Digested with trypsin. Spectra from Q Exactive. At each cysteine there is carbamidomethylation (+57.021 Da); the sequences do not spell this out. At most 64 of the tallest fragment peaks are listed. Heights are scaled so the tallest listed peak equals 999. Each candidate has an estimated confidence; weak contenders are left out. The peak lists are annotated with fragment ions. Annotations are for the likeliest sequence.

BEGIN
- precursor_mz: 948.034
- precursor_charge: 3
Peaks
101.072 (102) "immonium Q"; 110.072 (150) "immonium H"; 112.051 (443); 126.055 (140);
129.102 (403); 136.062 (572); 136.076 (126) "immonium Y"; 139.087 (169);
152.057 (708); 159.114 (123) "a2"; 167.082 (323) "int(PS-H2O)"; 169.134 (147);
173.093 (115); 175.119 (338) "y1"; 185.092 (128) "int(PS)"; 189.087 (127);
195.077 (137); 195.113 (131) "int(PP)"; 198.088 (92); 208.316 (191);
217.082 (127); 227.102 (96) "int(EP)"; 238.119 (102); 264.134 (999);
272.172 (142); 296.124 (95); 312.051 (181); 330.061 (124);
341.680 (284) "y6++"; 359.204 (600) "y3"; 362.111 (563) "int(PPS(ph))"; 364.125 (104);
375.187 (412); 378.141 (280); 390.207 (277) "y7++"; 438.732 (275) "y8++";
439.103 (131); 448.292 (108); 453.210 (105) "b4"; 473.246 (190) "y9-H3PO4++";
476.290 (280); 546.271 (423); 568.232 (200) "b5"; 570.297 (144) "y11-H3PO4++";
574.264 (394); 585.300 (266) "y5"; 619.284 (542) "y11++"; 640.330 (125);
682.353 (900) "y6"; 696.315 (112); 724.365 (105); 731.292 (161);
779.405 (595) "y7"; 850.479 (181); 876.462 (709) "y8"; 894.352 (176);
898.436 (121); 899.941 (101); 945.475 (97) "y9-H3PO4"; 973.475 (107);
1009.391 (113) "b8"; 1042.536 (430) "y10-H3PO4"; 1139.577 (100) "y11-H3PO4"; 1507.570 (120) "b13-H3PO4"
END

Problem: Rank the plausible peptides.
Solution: SVEHDYYDDGQS(ph)EPPS(ph)PPPPEPSR - 0.98

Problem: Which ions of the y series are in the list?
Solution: y1, y3, y5, y6, y7, y8 and y11.

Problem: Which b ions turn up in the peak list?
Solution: b4, b5 and b8.

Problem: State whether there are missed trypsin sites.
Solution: No missed sites.